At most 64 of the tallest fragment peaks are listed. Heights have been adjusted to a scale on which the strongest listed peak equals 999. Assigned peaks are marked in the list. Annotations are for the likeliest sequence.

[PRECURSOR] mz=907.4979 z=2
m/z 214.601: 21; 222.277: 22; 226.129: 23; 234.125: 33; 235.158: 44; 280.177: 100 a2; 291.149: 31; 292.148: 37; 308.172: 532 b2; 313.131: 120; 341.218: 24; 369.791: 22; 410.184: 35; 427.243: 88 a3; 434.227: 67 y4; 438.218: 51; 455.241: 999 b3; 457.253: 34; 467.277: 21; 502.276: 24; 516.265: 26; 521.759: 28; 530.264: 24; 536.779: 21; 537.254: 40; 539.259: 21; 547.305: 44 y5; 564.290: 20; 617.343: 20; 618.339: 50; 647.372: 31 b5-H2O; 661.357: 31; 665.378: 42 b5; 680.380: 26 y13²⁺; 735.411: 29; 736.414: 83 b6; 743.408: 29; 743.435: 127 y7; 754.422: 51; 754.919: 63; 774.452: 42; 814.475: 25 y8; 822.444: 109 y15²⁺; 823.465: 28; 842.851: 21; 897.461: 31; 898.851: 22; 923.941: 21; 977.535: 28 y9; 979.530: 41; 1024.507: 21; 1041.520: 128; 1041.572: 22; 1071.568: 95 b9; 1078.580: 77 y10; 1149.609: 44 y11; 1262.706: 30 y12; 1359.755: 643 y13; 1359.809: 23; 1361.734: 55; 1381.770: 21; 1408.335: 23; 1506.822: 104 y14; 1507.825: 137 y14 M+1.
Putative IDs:
- (+57.02)-IHFPLATYAPVISAEK (85%)
Molecular formula: C86H132N20O23
Intensity explained: 70%
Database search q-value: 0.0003

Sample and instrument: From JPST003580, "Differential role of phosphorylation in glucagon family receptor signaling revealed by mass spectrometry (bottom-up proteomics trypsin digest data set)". The sample was prepared from Homo sapiens. The sample: strain: FreeStyle 293-F; material: cells; treatment: vehicle (DMSO); time: 10 min. enzyme=trypsin.